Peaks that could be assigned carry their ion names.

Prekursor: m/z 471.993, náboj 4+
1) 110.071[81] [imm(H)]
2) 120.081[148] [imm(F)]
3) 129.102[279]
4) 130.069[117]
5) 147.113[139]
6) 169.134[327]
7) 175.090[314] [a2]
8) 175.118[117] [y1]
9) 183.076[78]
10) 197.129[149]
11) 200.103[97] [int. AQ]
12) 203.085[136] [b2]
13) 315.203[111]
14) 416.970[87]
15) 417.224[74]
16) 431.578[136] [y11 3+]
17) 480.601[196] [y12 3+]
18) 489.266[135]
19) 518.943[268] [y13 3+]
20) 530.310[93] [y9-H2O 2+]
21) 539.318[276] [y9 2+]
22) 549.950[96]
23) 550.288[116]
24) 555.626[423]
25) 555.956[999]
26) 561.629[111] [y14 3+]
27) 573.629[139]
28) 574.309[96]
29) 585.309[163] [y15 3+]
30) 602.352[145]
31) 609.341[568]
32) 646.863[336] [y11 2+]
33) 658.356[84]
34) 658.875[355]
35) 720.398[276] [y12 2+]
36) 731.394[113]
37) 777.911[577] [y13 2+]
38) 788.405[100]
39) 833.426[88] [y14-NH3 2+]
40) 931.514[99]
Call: MAQDFSQHPQTGIIRR (prob. 0.90)
Mods: none
Formula: C80H129N27O24S
Monoisotopic mass: 1883.9424 Da
Explained intensity: 41%
Backbone bonds with an ion: 7 of 15
Neutral mass: 1883.943 Da
Stretches of unproven order: S6-Q7, H8-R15

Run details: Experimental condition: run type: standard. The experiment used HCD for fragmentation. Sample: chemically synthesised peptides.